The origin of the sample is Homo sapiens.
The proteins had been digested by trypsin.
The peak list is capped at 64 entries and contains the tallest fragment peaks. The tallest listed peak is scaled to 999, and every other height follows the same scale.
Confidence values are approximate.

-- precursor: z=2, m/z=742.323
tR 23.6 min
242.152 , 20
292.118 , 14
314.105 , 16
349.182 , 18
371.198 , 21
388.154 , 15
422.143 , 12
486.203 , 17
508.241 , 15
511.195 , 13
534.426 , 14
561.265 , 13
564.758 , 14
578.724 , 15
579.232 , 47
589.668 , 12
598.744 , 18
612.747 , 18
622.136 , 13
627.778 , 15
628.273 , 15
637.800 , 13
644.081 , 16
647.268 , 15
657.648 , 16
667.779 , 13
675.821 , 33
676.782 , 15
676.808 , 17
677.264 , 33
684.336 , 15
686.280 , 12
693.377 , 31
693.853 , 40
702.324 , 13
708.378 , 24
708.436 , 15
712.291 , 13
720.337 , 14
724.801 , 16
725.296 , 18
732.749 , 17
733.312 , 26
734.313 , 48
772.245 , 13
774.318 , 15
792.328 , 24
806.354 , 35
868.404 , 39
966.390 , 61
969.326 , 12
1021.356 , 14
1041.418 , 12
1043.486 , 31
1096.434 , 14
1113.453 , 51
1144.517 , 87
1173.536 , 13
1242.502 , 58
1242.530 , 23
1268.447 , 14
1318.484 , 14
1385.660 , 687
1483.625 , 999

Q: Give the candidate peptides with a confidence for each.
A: IQEFC(cam)NLHQS(ph)K
Confidence in the match: 0.99

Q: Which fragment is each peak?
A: y4 = 579.23, y6 = 806.35, y7 = 966.39, y8 = 1113.45, y9 = 1242.50, b2 = 242.15, b3 = 371.20, b6 = 792.33, y6-H3PO4 = 708.38, y7-H3PO4 = 868.40, y8-NH3 = 1096.43, y8-H3PO4++ = 508.24, y9-H3PO4 = 1144.52, y9-H2O++ = 612.75, y10-H2O++ = 676.78, y10-NH3++ = 677.26, b6-H2O = 774.32, parent-H2O++ = 733.31

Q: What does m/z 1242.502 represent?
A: m/z 1242.502 corresponds to y9, i.e. the last 9 residues (EFCNLHQSK), charge 1+.

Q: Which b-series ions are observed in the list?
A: b2, b3 and b6.

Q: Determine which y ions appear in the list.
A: y4, y6, y7, y8 and y9.

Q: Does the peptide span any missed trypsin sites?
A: No missed cleavages.